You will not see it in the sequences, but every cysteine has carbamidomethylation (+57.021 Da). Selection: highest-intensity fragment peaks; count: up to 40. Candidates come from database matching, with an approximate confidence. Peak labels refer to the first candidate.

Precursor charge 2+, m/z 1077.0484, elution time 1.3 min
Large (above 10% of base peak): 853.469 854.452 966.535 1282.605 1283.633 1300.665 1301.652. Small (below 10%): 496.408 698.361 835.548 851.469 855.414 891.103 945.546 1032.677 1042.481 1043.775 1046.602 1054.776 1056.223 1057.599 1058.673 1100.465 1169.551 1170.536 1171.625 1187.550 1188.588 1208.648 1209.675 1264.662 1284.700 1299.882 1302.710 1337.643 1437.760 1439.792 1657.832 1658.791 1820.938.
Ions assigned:
b7-H2O 698.361
y7 853.469
y8 966.535
b11-H2O 1169.551
b11-NH3 1170.536
b11 1187.550
y10 1208.648
b12-NH3 1283.633
b12 1300.665
b12 iso1 1301.652
y12 1437.760
b15 1657.832
b16 1820.938
Suggested sequence: SLTEQ[Deamidated]GVTQEIIPPYYSVK
How sure: 80%
Alternative assignments: none found

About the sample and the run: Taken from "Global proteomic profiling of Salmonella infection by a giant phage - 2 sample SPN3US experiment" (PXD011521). The sample was digested using trypsin. Instrument: LTQ Orbitrap Velos.